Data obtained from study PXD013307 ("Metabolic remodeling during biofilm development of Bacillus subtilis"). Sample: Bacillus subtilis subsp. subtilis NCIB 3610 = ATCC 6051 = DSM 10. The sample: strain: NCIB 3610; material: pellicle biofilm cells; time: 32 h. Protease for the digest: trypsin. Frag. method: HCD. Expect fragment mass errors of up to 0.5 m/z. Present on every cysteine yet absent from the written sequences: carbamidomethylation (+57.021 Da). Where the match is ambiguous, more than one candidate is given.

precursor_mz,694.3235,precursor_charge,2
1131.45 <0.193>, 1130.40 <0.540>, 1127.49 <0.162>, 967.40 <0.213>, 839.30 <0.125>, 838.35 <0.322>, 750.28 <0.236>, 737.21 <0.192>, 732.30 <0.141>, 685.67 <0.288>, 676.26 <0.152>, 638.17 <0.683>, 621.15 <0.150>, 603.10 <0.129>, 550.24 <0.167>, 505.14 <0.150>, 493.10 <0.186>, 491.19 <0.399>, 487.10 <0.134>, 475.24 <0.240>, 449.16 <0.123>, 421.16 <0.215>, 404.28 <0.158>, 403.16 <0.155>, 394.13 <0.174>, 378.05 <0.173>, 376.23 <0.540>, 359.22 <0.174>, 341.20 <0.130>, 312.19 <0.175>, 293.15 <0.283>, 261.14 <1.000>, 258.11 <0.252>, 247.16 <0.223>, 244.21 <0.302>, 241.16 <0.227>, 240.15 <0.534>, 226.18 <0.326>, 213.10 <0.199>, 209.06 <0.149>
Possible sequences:
#1 KEYETVFDDNK, 99%
Theoretical neutral mass: 1386.6303 Da | Mass error: +1.5 ppm | Intensity explained: 62% | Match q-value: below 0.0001 | From protein: Aconitate hydratase A (citB, P09339) | Organism: Bacillus subtilis | Stretches of unproven order: K1-E2, N10-K11
Interpreted peaks:
1131.45 <0.193> y9 isotope, 1130.40 <0.540> y9, 1127.49 <0.162> b9, 967.40 <0.213> y8, 839.30 <0.125> y7 isotope, 838.35 <0.322> y7, 750.28 <0.236> b6, 737.21 <0.192> y6, 732.30 <0.141> b6-H2O, 685.67 <0.288> ?, 676.26 <0.152> ?, 638.17 <0.683> y5, 621.15 <0.150> ?, 603.10 <0.129> ?, 550.24 <0.167> b4, 505.14 <0.150> ?, 493.10 <0.186> ?, 491.19 <0.399> y4, 487.10 <0.134> ?, 475.24 <0.240> ?, 449.16 <0.123> b7++, 421.16 <0.215> b3, 404.28 <0.158> b3-NH3, 403.16 <0.155> b3-H2O, 394.13 <0.174> ?, 378.05 <0.173> ?, 376.23 <0.540> y3, 359.22 <0.174> ?, 341.20 <0.130> ?, 312.19 <0.175> ?, 293.15 <0.283> ?, 261.14 <1.000> y2, 258.11 <0.252> b2, 247.16 <0.223> ?, 244.21 <0.302> ?, 241.16 <0.227> ?, 240.15 <0.534> b2-H2O, 226.18 <0.326> ?, 213.10 <0.199> ?, 209.06 <0.149> ?